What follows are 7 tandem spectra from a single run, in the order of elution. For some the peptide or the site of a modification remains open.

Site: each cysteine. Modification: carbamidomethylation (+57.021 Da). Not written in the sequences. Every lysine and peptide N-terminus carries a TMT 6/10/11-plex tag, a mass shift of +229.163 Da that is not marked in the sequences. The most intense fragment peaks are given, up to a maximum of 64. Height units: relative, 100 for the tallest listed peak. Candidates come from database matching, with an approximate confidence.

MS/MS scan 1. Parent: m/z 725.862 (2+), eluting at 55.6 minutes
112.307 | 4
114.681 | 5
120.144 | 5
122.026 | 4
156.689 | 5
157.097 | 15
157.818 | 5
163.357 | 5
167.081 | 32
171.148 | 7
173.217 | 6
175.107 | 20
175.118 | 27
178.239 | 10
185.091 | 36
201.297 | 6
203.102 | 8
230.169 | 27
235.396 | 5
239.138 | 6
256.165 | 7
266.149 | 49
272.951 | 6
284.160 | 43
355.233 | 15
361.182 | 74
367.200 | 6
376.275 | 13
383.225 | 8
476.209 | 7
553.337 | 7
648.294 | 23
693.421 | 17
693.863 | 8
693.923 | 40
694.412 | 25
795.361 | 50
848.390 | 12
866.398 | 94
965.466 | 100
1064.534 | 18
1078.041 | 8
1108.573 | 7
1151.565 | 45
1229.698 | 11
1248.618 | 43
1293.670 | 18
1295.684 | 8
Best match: none found

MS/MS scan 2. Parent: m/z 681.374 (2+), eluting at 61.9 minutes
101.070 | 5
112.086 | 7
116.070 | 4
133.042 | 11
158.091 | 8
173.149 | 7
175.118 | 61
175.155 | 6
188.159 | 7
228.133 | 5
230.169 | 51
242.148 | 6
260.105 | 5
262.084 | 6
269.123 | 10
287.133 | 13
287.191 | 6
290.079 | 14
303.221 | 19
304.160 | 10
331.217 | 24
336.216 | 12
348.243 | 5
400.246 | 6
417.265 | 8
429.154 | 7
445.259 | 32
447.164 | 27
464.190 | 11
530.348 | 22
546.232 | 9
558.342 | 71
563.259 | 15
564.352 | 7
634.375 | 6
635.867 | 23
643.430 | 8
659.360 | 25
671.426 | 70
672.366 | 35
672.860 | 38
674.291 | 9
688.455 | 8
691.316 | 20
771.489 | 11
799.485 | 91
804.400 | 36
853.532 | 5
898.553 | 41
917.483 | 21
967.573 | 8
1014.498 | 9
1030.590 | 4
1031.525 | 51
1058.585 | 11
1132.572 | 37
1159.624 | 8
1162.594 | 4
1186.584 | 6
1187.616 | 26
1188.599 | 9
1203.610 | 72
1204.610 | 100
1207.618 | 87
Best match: none found

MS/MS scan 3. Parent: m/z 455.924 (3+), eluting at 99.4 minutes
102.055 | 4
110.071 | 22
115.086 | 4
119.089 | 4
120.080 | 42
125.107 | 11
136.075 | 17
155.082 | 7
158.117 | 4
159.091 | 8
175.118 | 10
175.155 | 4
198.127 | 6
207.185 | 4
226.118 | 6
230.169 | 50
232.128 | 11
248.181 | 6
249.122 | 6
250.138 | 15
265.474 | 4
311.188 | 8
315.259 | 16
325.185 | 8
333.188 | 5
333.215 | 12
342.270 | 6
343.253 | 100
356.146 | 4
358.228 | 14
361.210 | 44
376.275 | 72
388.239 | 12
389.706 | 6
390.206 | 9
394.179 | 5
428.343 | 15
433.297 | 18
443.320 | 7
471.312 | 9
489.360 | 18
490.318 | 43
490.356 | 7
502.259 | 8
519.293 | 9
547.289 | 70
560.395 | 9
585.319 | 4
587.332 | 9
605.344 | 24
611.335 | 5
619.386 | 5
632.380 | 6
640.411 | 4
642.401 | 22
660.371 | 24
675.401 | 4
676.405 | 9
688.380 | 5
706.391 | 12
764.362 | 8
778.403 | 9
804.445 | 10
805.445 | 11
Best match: no confident match

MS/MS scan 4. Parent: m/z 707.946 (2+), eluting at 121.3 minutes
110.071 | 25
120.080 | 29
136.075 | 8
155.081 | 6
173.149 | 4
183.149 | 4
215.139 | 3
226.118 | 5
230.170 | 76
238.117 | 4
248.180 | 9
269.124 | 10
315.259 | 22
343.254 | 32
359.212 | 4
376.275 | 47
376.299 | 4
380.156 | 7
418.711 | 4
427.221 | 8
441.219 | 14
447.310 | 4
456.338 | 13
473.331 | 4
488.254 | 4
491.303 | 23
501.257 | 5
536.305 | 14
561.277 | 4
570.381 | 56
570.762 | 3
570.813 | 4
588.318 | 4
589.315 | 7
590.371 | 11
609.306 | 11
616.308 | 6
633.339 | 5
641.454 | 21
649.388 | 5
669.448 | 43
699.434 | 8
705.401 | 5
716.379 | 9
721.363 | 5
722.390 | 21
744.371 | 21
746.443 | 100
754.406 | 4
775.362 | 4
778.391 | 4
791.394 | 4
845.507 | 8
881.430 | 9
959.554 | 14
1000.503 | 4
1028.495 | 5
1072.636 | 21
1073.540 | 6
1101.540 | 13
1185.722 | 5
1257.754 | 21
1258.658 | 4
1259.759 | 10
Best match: none found

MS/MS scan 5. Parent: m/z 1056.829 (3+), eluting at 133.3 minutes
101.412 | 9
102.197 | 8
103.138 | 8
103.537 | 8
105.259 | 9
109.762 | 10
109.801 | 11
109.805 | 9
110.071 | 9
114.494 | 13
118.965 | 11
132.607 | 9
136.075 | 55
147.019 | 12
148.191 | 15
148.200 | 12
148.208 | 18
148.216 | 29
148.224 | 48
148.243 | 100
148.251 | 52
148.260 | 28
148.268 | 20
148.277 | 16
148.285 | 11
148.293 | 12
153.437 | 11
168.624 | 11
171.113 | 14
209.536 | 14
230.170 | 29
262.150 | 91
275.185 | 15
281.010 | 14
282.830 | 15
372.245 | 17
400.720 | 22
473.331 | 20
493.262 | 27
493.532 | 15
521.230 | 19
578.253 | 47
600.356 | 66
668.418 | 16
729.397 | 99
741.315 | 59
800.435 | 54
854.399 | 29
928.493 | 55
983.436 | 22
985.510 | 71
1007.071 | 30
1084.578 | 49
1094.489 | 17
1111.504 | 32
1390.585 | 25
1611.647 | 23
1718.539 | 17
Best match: no peptide assigned

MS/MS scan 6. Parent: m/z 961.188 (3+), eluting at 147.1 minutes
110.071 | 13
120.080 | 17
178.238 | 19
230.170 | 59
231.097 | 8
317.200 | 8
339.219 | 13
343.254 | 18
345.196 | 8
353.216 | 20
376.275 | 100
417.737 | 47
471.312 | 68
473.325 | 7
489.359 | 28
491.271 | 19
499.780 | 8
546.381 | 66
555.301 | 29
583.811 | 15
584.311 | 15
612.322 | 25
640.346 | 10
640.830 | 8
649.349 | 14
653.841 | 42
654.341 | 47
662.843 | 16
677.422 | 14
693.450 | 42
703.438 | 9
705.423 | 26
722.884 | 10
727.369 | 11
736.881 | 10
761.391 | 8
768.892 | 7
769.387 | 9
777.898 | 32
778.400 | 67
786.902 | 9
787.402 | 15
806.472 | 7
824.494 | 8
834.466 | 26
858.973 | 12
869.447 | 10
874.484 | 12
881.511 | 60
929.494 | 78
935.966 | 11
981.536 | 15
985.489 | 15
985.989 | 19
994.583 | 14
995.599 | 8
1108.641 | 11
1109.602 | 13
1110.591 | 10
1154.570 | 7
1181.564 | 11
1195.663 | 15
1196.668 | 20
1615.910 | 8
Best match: no confident match

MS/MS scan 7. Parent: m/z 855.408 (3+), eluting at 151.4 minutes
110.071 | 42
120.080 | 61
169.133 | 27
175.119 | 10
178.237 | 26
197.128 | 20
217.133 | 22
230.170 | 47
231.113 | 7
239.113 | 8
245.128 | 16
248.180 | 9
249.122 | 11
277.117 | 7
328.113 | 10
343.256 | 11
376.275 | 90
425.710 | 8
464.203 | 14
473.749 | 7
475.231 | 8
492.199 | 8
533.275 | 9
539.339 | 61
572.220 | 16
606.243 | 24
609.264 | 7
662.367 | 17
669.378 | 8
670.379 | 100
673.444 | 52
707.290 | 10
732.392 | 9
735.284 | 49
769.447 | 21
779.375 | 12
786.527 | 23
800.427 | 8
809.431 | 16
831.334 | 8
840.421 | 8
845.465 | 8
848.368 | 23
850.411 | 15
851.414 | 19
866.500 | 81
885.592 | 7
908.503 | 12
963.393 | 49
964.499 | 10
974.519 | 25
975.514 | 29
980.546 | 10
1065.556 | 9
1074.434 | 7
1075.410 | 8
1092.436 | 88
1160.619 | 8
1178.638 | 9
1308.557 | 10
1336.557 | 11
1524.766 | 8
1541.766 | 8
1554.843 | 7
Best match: unassigned

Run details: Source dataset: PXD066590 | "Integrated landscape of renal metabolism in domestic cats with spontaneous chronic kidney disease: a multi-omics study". The sample analysed here came from Felis catus. Experimental condition: material: kidney cortex. The peptides come from proteins digested with trypsin. Instrument used: Orbitrap Fusion Lumos.